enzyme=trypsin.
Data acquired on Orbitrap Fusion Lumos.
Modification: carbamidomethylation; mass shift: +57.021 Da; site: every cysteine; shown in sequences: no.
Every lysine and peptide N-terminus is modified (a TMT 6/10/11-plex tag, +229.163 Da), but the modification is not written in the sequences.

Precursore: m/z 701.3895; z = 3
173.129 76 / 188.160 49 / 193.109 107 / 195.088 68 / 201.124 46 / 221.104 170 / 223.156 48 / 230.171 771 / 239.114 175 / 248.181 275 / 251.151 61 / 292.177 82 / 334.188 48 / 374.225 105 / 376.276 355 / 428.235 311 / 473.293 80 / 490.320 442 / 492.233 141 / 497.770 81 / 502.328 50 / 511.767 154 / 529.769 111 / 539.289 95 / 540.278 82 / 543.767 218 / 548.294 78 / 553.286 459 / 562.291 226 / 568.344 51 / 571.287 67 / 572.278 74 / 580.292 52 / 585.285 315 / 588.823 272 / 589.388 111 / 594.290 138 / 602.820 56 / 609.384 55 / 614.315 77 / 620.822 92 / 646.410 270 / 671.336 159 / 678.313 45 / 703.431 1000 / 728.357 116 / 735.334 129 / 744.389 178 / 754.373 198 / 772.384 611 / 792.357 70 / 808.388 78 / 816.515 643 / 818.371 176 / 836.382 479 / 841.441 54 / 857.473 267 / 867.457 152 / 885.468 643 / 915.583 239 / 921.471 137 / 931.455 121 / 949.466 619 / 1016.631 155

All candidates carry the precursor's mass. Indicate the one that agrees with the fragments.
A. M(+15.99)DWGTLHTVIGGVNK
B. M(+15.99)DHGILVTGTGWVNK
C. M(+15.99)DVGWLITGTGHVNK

The peptide is M(+15.99)DWGTLHTVIGGVNK (A). b and y ions that find a matching peak: 15 for A, 4 for B and 4 for C.

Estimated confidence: firm, 99%
Ions assigned: 173.129 = int(TV-CO) | 201.124 = int(TV) | 221.104 = int(HT-H2O) | 223.156 = int(LH-CO) | 230.171 = intact tag | 239.114 = int(HT) | 251.151 = int(LH) | 376.276 = y1 | 428.235 = b2-CH4SO | 473.293 = y2-NH3 | 490.320 = y2 | 492.233 = b2 | 543.767 = b7²⁺ | 568.344 = y9-H2O²⁺ | 585.285 = b8-H2O²⁺ | 589.388 = y3 | 594.290 = b8²⁺ | 614.315 = b3-CH4SO | 646.410 = y4 | 671.336 = b4-CH4SO | 678.313 = b3 | 703.431 = y5 | 735.334 = b4 | 772.384 = b5-CH4SO | 808.388 = a5 | 816.515 = y6 | 818.371 = b5-H2O | 836.382 = b5 | 885.468 = b6-CH4SO | 915.583 = y7 | 921.471 = a6 | 931.455 = b6-H2O | 949.466 = b6 | 1016.631 = y8